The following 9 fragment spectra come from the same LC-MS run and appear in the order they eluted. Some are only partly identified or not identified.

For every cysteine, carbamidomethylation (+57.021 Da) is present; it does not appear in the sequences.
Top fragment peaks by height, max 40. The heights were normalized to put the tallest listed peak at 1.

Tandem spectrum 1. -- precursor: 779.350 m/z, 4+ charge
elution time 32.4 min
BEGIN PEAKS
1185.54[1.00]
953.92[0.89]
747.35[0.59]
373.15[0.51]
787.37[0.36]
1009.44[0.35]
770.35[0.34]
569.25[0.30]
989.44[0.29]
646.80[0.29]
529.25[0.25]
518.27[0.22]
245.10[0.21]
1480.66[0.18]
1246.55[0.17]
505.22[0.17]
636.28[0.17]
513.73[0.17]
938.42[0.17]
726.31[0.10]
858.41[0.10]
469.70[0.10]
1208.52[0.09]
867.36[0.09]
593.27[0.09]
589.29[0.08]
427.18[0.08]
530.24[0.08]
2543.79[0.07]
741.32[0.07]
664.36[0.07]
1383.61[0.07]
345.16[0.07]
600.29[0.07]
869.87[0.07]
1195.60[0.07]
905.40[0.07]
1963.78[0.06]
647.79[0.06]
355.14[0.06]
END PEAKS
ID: AGQPHSSSDAAQAPAEQ(+0.98)PHSSSDAAQAPCPR [90%]
Theoretical neutral mass: 3113.3493 Da
Order not shown by the fragments: A1-D9, E16-Q17, S20-Q26, P28-R31
Peak annotations: 427.18 (PAEQ(+0.98) internal), 469.70 (b10++), 505.22 (b11++), 529.25 (y4+), 569.25 (b12++), 600.29 (y5+), 636.28 (y18+++), 726.31 (y21+++), 867.36 (b9+), 869.87 (y16++), 905.40 (y17++), 953.92 (y18++), 989.44 (y19++), 1009.44 (b11+), 1208.52 (b13+), 1246.55 (y12+), 1383.61 (y13+), 1480.66 (y14+)

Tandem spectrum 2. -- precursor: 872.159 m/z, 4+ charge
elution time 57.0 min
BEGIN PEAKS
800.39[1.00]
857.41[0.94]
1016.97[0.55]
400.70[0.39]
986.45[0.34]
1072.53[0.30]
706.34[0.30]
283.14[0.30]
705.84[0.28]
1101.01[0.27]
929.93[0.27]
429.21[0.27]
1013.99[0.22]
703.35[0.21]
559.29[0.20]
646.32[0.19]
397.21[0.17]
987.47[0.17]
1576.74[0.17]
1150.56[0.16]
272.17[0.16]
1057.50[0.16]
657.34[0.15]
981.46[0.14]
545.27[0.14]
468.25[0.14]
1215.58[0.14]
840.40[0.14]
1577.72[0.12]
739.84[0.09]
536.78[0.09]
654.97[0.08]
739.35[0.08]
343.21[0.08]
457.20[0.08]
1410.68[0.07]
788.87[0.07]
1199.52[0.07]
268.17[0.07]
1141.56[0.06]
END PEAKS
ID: SSPGQPEAGPEGAQERPSQAAPAVEAEGPGSSQ(+0.98)APR [90%]
Theoretical neutral mass: 3484.6091 Da
Order not shown by the fragments: S1-Q5, P6-A20, P22-A23, S32-Q33, P35-R36
Peak annotations: 268.17 (PAV internal), 272.17 (y2+), 283.14 (PGQ internal), 343.21 (y3+), 397.21 (PAVE internal), 400.70 (y8++), 429.21 (y9++), 457.20 (b5+), 468.25 (PAVEA internal), 559.29 (y5+), 646.32 (y6+), 703.35 (y7+), 800.39 (y8+), 840.40 (y9-NH3+), 857.41 (y9+), 981.46 (b20++), 986.45 (y10+), 1016.97 (b21++), 1057.50 (y11+), 1101.01 (b23++), 1141.56 (b24-H2O++), 1150.56 (b24++)

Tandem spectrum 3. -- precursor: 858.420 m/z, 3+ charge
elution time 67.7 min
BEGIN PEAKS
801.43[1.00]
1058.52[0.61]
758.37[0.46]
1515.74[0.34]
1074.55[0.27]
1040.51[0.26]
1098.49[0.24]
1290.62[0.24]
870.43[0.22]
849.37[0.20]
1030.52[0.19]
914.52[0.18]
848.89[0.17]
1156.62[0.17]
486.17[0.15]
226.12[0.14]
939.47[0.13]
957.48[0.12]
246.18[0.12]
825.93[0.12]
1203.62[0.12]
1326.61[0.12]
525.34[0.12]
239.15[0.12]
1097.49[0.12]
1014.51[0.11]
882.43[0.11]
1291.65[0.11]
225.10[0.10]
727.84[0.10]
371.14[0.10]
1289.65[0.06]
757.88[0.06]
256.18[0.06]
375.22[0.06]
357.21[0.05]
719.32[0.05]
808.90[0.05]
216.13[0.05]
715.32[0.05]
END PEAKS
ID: VRPSTGNSASTPQSQ(+0.98)CLPSEIEVK [50%]; VRPSTGNSASTPQ(+0.98)SQCLPSEIEVK [40%]
Peak annotations, taking the likeliest candidate: 226.12 (PQ internal), 239.15 (b2-NH3+), 246.18 (y2+), 256.18 (b2+), 357.21 (y3-H2O+), 375.22 (y3+), 758.37 (y13++), 801.43 (y7+), 808.90 (y14++), 870.43 (b9+), 914.52 (y8+), 939.47 (b10-H2O+), 957.48 (b10+), 1040.51 (b11-H2O+), 1058.52 (b11+), 1074.55 (y9+), 1290.62 (y11+), 1515.74 (y13+)

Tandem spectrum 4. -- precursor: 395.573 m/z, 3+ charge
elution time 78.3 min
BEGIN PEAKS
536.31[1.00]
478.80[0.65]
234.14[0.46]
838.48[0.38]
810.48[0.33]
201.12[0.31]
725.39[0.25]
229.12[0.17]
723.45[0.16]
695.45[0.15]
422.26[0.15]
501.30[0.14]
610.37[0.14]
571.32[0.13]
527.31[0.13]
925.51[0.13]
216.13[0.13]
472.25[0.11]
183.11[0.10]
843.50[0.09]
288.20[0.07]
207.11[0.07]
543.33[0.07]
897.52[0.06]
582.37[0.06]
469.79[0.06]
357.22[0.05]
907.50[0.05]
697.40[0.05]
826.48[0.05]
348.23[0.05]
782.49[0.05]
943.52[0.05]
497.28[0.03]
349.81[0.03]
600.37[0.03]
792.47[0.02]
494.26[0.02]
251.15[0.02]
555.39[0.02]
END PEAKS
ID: IDLSRVPGISK [99%]
Theoretical neutral mass: 1183.6925 Da
Order not shown by the fragments: S4-R5, P7-G8, S10-K11
Peak annotations: 201.12 (a2+), 216.13 (y2-H2O+), 229.12 (b2+), 234.14 (y2+), 251.15 (y5++), 357.22 (LSR internal), 422.26 (y8++), 469.79 (y9-H2O++), 472.25 (DLSR internal), 478.80 (y9++), 501.30 (y5+), 527.31 (y10-H2O++), 536.31 (y10++), 600.37 (y6+), 810.48 (a8+), 826.48 (y8-NH3+), 838.48 (b8+), 843.50 (y8+)

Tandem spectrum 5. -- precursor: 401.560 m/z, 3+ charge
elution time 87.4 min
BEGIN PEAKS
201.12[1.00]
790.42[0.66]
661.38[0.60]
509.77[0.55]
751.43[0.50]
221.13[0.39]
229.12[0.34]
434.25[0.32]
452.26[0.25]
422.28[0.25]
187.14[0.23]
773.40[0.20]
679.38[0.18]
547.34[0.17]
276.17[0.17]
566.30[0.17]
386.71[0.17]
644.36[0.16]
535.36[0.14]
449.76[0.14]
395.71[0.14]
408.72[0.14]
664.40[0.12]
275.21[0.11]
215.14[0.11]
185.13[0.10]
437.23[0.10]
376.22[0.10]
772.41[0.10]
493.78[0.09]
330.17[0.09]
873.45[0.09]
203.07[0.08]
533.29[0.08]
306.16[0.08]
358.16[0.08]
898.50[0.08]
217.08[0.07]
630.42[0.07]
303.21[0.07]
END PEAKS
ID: ALDLENIMRK [99%]
Theoretical neutral mass: 1201.6489 Da
Order not shown by the fragments: A1-L2, R9-K10
Peak annotations: 185.13 (b2+), 201.12 (LD-CO internal), 229.12 (LD internal), 303.21 (y2+), 358.16 (DLE internal), 386.71 (y6-H2O++), 395.71 (y6++), 434.25 (y3+), 452.26 (y7++), 509.77 (y8++), 547.34 (y4+), 644.36 (y5-NH3+), 661.38 (y5+), 772.41 (y6-H2O+), 773.40 (y6-NH3+), 790.42 (y6+)

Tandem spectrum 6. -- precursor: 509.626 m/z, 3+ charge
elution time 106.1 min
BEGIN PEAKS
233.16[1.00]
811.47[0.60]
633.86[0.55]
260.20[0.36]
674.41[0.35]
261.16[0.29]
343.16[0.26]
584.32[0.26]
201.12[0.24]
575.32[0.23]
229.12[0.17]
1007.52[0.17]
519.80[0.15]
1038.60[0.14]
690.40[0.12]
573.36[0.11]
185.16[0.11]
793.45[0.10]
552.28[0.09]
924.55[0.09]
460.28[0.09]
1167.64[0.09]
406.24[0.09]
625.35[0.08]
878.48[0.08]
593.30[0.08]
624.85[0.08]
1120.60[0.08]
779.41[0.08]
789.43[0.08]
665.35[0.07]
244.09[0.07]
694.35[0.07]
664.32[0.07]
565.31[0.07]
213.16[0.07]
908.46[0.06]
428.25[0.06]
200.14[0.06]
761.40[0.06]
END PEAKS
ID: FLVQ(+0.98)NIHTLAELK [99%]
Theoretical neutral mass: 1525.8504 Da
Order not shown by the fragments: A10-E11, L12-K13
Peak annotations: 185.16 (LV-CO internal), 201.12 (VQ(+0.98)-CO internal), 213.16 (LV internal), 229.12 (VQ(+0.98) internal), 233.16 (a2+), 244.09 (Q(+0.98)N internal), 260.20 (y2+), 261.16 (b2+), 343.16 (VQ(+0.98)N internal), 406.24 (y7++), 460.28 (y4+), 519.80 (y9++), 573.36 (y5+), 575.32 (y10-H2O++), 584.32 (y10++), 624.85 (y11-H2O++), 625.35 (y11-NH3++), 633.86 (y11++), 674.41 (y6+), 690.40 (y12++), 793.45 (y7-H2O+), 811.47 (y7+), 924.55 (y8+), 1038.60 (y9+), 1167.64 (y10+)

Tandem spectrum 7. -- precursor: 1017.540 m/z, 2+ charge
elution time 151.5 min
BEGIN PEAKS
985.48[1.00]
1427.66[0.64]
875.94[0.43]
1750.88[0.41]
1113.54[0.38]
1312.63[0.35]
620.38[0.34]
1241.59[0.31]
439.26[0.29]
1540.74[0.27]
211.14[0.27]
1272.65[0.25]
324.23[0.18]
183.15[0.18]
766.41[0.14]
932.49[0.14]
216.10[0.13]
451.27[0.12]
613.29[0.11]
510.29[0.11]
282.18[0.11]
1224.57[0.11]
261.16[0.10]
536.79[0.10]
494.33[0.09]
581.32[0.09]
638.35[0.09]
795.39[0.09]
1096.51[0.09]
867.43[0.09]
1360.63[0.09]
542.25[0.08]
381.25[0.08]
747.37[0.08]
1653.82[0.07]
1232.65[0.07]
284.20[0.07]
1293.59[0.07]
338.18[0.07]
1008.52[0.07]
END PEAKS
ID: AVLPLLDAQQ(+0.98)PCYLLYR [98%]
Theoretical neutral mass: 2033.0656 Da
Order not shown by the fragments: A1-V2, Q10-L14, Y16-R17
Peak annotations: 183.15 (LP-CO internal), 211.14 (LP internal), 284.20 (b3+), 324.23 (LPL internal), 338.18 (y2+), 381.25 (b4+), 439.26 (PLLD internal), 451.27 (y3+), 494.33 (b5+), 510.29 (PLLDA internal), 638.35 (PLLDAQ internal), 867.43 (y14-NH3++), 875.94 (y14++), 932.49 (y15++), 1008.52 (precursor-H2O++), 1096.51 (y8-NH3+), 1113.54 (y8+), 1224.57 (y9-NH3+), 1241.59 (y9+), 1312.63 (y10+), 1427.66 (y11+), 1540.74 (y12+), 1653.82 (y13+), 1750.88 (y14+)

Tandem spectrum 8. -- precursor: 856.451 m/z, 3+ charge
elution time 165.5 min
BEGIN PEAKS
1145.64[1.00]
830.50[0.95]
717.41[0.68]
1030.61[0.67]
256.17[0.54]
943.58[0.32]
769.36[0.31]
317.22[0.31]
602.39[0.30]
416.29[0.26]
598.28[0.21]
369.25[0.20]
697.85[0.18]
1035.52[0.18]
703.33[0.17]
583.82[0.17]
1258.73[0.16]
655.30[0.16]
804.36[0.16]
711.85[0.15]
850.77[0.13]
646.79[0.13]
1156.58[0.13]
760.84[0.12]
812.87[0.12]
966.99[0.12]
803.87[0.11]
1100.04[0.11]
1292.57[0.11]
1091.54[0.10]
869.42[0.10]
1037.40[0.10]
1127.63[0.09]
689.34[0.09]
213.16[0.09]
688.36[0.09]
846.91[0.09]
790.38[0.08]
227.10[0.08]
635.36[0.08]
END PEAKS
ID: (+43.01)-LVLEHSKDDDNLDSLLDSVVGLK [99%]
Theoretical neutral mass: 2566.3126 Da
Order not shown by the fragments: L1-V2, S6-D10, S18-V19, G21-K23
Peak annotations: 213.16 (VL internal), 256.17 (b2+), 317.22 (y3+), 369.25 (b3+), 416.29 (y4+), 598.28 (b10++), 602.39 (y6+), 635.36 (b5+), 646.79 (b11-NH3++), 655.30 (b11++), 703.33 (b12-NH3++), 711.85 (b12++), 717.41 (y7+), 760.84 (b13-NH3++), 769.36 (b13++), 803.87 (b14-H2O++), 804.36 (b14-NH3++), 812.87 (b14++), 830.50 (y8+), 850.77 (precursor-NH3+++), 869.42 (b15++), 943.58 (y9+), 966.99 (y18++), 1030.61 (y10+), 1035.52 (y19++), 1091.54 (y20-NH3++), 1100.04 (y20++), 1127.63 (y11-H2O+), 1145.64 (y11+), 1156.58 (y21++), 1258.73 (y12+), 1292.57 (b11-NH3+)

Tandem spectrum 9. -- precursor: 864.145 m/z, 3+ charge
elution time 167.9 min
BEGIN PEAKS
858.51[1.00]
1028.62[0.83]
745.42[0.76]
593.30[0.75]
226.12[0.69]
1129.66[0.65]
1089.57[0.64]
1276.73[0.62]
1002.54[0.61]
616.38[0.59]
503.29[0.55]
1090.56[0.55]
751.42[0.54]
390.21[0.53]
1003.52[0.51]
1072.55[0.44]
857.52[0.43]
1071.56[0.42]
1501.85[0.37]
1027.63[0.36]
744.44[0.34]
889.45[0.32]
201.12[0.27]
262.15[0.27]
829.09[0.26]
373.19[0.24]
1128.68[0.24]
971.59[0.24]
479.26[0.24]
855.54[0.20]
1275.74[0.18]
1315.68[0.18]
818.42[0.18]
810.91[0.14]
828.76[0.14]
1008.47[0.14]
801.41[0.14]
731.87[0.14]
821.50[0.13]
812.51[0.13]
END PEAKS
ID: DIIHNPQALSPQFTGILQ(+0.98)LLQSR [60%]; DIIHNPQALSPQ(+0.98)FTGILQLLQSR [40%]
Peak annotations, taking the likeliest candidate: 201.12 (a2+), 226.12 (PQ internal), 262.15 (y2+), 373.19 (y3-NH3+), 390.21 (y3+), 479.26 (b4+), 503.29 (y4+), 593.30 (b5+), 616.38 (y5+), 745.42 (y6+), 751.42 (y13++), 801.41 (b15-H2O++), 818.42 (b7+), 858.51 (y7+), 889.45 (b8+), 971.59 (y8+), 1002.54 (b9+), 1028.62 (y9+), 1071.56 (b10-H2O+), 1072.55 (b10-NH3+), 1089.57 (b10+), 1129.66 (y10+), 1276.73 (y11+), 1501.85 (y13+)

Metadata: Sample source (organism): Homo sapiens. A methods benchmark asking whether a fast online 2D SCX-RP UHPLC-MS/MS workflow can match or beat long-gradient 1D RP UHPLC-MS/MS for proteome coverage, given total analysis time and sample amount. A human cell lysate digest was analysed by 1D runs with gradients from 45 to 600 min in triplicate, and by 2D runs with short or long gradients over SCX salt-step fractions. The sample: run type: fraction series; material: cell lysate tryptic digest; method: 2D SCX-RP UHPLC-MS/MS, long gradients; fraction: SCX 50 mM salt step. Digested with trypsin. MS/MS fragmentation: HCD.